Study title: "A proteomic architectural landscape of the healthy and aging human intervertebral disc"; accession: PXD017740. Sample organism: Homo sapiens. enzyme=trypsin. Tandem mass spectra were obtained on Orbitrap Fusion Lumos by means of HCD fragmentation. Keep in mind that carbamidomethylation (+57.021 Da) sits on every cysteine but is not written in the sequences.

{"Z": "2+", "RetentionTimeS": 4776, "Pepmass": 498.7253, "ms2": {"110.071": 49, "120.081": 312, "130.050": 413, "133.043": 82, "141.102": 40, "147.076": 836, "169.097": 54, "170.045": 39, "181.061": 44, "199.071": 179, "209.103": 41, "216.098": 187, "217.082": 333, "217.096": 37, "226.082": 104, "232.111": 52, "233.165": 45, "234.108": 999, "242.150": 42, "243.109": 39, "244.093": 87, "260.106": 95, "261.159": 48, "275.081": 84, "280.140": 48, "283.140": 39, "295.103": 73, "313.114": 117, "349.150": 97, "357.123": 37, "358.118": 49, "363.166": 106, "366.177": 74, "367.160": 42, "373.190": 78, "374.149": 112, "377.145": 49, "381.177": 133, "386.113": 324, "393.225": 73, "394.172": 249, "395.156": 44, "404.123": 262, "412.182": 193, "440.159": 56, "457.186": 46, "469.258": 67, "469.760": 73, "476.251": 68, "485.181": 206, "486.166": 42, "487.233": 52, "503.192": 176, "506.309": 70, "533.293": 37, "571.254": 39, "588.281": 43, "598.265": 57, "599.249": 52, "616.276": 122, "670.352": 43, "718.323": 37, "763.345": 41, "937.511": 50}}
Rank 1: ENCVLFSQ, secure, 99%
PTMs: only the fixed ones
Chemical formula: C42H65N11O15S
Theoretical neutral mass: 995.4382 Da
Backbone bonds with an ion: 6 of 7
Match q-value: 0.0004
From protein: C-type lectin domain family 3 member A (CLEC3A, O75596)
Position in protein: 165-172
Protein's organism: Homo sapiens
Observed mass: 995.436 Da
Peptide ends: one end was not made by the enzyme
Fragment matches: immonium F at 120.081 | y1-NH3 at 130.050 | immonium C(cam) at 133.043 | y1 at 147.076 | a2 at 216.098 | y2-NH3 at 217.082 | b2-H2O at 226.082 | CV-CO internal at 232.111 | LF-CO internal at 233.165 | y2 at 234.108 | b2 at 244.093 | CV internal at 260.106 | LF internal at 261.159 | NC internal at 275.081 | y3-H2O at 363.166 | CVL internal at 373.190 | NCV internal at 374.149 | y3 at 381.177 | b3-H2O at 386.113 | b3 at 404.123 | y4-H2O at 476.251 | b4-H2O at 485.181 | b4-NH3 at 486.166 | NCVL internal at 487.233 | b4 at 503.192 | a5 at 588.281 | b5-H2O at 598.265 | b5-NH3 at 599.249 | b5 at 616.276 | b6 at 763.345